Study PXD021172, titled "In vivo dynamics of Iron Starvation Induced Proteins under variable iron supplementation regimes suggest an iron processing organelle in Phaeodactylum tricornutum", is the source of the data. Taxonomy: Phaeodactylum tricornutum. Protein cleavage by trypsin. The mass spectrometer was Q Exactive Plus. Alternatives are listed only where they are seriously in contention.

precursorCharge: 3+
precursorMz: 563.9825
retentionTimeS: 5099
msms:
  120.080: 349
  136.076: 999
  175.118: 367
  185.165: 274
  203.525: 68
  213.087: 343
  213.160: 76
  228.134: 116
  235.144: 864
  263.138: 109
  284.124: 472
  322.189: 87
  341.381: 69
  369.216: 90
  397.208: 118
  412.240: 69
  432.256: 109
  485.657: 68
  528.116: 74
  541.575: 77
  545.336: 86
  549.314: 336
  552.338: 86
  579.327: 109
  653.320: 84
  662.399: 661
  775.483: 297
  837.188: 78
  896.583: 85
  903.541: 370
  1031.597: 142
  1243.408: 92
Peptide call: YVPDALQGAILNIFR, probability 0.99
PTMs: none
Monoisotopic mass: 1688.9250 Da
Matched intensity: 78%
Bonds covered: 8 of 14
Source protein: Molybdate-anion transporter (PHATRDRAFT_42677, B7FP54)
Neutral mass: 1688.926 Da
Order taken from the database: Y1-V2, P3-L6, G8-A9, N12-I13
Fragment ions: imm F 120.080; imm Y 136.076; y_1 175.118; internal PD 213.087; internal LN 228.134; a_2 235.144; b_2 263.138; internal PDA 284.124; y_2 322.189; internal PDAL 397.208; y_4 549.314; y_5 662.399; y_6 775.483; y_8 903.541; y_9 1031.597